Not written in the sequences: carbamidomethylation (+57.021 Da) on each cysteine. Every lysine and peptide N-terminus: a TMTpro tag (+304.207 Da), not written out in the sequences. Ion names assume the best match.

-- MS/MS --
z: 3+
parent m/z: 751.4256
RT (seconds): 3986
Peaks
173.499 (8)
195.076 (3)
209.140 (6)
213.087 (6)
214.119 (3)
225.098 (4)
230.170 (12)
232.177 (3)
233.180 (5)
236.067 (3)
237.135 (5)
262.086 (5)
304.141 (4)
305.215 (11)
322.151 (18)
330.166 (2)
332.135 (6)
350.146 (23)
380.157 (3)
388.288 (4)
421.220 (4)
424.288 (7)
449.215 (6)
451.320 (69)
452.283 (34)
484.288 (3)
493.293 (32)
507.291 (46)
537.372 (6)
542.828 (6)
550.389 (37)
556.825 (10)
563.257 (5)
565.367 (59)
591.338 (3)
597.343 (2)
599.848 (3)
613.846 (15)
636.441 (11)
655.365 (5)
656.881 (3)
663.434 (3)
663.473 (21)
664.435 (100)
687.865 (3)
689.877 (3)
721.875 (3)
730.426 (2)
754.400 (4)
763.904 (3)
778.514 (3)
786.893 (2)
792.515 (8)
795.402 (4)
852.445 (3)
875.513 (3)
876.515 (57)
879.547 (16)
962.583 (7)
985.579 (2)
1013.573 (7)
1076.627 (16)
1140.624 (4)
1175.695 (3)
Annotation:
- 209.140: HV-CO internal
- 213.087: PD internal
- 214.119: VN internal
- 237.135: HV internal
- 262.086: NM(+15.99) internal
- 305.215: cleaved tag
- 330.166: SEL internal
- 350.146: PDH internal
- 424.288: a1
- 449.215: VPDH internal
- 451.320: y1
- 452.283: b1
- 507.291: b6^2
- 537.372: a2
- 550.389: y2
- 556.825: b7^2
- 563.257: PDHVN internal
- 565.367: b2
- 613.846: b8^2
- 636.441: a3
- 663.473: y3
- 664.435: b3
- 721.875: b10-H2O^2
- 786.893: b11-NH3^2
- 792.515: y4
- 795.402: b11^2
- 876.515: b5
- 879.547: y5
- 962.583: y6-CH4SO
- 985.579: a6
- 1013.573: b6
- 1076.627: y7-CH4SO
- 1140.624: y7
- 1175.695: y8-CH4SO
Proposed sequence: FLVPDHVNM(+15.99)SELVK
Chance of being right: 99%
Mods: oxidation on M9; Elemental formula: C90[13C]14H168N20[15N]4O28S; Theoretical neutral mass: 2251.2532 Da; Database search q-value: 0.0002; Protein: Microtubule-associated protein 1 light chain 3 alpha (Map1lc3a, Q6XVN8); Protein's organism: Rattus norvegicus; Measured neutral mass: 2251.255 Da; Stretches of unproven order: P4-D5

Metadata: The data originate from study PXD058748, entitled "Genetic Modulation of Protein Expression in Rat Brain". The sample is from Rattus norvegicus. Experimental condition: material: whole brain. Protease for the digest: trypsin. MS/MS on Orbitrap Fusion, fragmentation by HCD.